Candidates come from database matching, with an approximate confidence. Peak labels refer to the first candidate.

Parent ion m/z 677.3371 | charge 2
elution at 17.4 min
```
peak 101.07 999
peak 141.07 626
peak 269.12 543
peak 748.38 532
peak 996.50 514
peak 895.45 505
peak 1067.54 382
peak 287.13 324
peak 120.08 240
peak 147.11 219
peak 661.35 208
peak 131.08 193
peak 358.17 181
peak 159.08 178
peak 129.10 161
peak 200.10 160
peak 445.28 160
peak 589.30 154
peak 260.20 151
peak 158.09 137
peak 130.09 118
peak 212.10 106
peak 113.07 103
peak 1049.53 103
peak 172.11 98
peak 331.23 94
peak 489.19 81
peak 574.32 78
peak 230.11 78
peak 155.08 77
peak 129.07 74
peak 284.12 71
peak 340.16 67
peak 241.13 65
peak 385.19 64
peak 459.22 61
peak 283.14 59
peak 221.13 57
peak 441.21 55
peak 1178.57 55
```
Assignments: 101.07 [immonium Q], 141.07 [b2-H2O], 269.12 [b3-H2O], 748.38 [y7], 996.50 [y9], 895.45 [y8], 1067.54 [y10], 287.13 [b3], 120.08 [immonium F], 147.11 [y1], 661.35 [y6], 131.08 [a2], 358.17 [b4], 159.08 [b2], 129.10 [y1-H2O], 200.10 [internal QA], 445.28 [y4], 589.30 [y11-H2O(2+)], 260.20 [y2], 130.09 [y1-NH3], 212.10 [internal TQ-H2O], 1049.53 [y10-H2O], 172.11 [internal QA-CO], 331.23 [y3], 574.32 [y5], 230.11 [internal TQ], 340.16 [b4-H2O], 459.22 [b5], 441.21 [b5-H2O], 1178.57 [y11-NH3]
Match: GTQATFSSENALK, confident
Elemental formula: C57H92N16O22
Theoretical neutral mass: 1352.6572 Da
Mass error: +1.8 ppm
Backbone bonds with an ion: 11 of 12
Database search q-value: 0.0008
From protein: Extracellular solute-binding protein family 1 (Cthe_1020, A3DE73)
Residues: 241-253
Protein's organism: Acetivibrio thermocellus
Precursor neutral mass: 1352.660 Da
Order taken from the database: G1-T2

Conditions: Cells separated from substrate by centrifugation, bead-beating lysis, SDS-PAGE with each lane cut into 16 slices, in-gel trypsin digestion, C18 desalting; nanoLC-MS/MS on Q Exactive, 90 min gradient, data-dependent top-10, label-free quantification. Recorded for this sample: organism: SEM1b microbial consortium (Ruminiclostridium thermocellum, Coprothermobacter proteolyticus, Methanothermobacter thermautotrophicus and others); material: cells from culture; medium: spruce cellulose medium; time: 38 h. enzyme=trypsin. Mass spectrometer Q Exactive, fragmentation HCD.